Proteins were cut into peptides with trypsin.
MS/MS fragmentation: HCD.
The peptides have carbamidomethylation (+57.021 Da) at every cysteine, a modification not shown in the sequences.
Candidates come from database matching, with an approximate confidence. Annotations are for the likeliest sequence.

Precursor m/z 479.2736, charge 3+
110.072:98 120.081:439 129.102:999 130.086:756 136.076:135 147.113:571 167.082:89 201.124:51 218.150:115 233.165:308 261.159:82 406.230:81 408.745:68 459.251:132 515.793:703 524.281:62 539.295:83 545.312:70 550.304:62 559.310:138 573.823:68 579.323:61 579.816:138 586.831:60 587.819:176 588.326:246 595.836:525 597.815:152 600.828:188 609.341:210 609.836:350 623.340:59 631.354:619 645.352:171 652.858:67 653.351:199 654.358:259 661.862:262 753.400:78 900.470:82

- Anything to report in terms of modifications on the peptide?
  No modifications to list.

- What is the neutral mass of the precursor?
  With 1.00728 as the proton mass, (m/z − 1.00728) × 3 = 1434.799 Da.

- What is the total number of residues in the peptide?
  Length: 13 residues.

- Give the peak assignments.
  120.081 imm F, 129.102 y1-H2O+, 130.086 y1-NH3+, 147.113 y1+, 201.124 y2-NH3+, 218.150 y2+, 233.165 a2+, 261.159 b2+, 406.230 y4+, 408.745 b7++, 515.793 b9++, 550.304 b10-H2O++, 559.310 b10++, 579.323 y11-H2O++, 579.816 y11-NH3++, 588.326 y11++, 600.828 b11-H2O++, 609.836 b11++, 645.352 b12++, 652.858 y12-H2O++, 653.351 y12-NH3++, 661.862 y12++

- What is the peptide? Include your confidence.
  IFGSRVRVDSTAK
Match confidence: firm
Lower-ranked matches: none in contention

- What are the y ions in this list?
  y1, y2, y4, y11 and y12.

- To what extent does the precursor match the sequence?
  The calculated value is m/z 479.2720, and the resulting error is +3.2 ppm.